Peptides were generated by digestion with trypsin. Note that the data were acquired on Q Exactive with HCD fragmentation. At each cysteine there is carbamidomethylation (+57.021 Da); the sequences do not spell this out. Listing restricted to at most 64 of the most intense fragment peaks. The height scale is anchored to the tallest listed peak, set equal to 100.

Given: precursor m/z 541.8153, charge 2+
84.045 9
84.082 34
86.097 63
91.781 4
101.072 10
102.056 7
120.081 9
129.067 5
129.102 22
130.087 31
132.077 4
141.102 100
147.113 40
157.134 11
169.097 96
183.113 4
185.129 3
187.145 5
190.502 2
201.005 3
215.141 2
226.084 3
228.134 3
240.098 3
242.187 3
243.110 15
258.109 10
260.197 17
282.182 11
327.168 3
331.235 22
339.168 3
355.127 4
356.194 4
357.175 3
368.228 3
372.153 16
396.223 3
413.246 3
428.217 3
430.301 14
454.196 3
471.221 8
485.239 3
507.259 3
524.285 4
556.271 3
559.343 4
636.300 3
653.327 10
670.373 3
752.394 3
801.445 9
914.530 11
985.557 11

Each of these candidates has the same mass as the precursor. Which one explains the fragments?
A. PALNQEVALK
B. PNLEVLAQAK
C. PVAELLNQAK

PALNQEVALK (A).

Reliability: 0.99
Fragment ions: 141.102 a2; 169.097 b2; 86.097 Imm-L/I; 147.113 y1; 84.082 Imm-K-NH3; 130.087 y1-NH3; 331.235 y3; 129.102 y1-H2O; 260.197 y2; 372.153 int. NQE; 243.110 int. NQ; 430.301 y4; 914.530 y8; 985.557 y9; 157.134 int. AL-CO; 282.182 b3; 258.109 int. QE; 101.072 Imm-Q; 653.327 b6; 84.045 Imm-E-H2O; 801.445 y7; 471.221 int. NQEV; 102.056 Imm-E; 356.194 int. LNQ; 559.343 y5; 524.285 b5; 396.223 b4; 485.239 int. LNQE; 339.168 int. QEV-H2O; 185.129 int. AL; 670.373 y6-NH3; 228.134 int. LN; 752.394 b7; 357.175 int. QEV; 636.300 b6-NH3; 242.187 y2-H2O; 428.217 int. QEVA; 507.259 b5-NH3; 368.228 a4; 240.098 int. QE-H2O